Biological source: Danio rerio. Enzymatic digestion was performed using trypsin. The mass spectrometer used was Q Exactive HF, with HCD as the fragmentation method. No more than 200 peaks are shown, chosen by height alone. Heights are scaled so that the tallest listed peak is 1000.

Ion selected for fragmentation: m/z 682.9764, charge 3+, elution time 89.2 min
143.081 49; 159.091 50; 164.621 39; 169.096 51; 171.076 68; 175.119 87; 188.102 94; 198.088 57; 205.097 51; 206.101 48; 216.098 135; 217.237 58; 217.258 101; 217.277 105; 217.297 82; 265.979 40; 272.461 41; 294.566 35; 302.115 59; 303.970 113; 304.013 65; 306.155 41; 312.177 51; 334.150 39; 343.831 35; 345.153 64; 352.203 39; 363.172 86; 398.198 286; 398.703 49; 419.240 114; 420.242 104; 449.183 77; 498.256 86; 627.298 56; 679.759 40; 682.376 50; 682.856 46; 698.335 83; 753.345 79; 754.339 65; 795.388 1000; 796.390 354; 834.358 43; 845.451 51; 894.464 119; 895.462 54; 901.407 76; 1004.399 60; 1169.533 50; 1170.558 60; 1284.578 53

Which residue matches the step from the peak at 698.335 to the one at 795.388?
Spacing 97.053 -> proline (P), residue mass 97.053.

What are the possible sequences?
- NTFWDVDGSMVPAEWHR (prob. 0.99)

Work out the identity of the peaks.
159.091 is immonium W; 169.096 is internal-PA; 175.119 is y1+; 188.102 is a2+; 198.088 is b2-H2O+; 216.098 is b2+; 302.115 is internal-WD; 312.177 is y2+; 345.153 is b3-H2O+; 398.198 is y6++; 398.703 is y6++ iso1; 449.183 is internal-FWD; 498.256 is y3+; 627.298 is y4+; 698.335 is y5+; 795.388 is y6+; 796.390 is y6+ iso1; 834.358 is y14-NH3++; 894.464 is y7+; 895.462 is y7+ iso1; 1284.578 is y11+

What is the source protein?
NADH dehydrogenase [ubiquinone] 1 alpha subcomplex subunit 12 (ndufa12, Q498W6), residues 73 to 89.

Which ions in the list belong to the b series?
b2.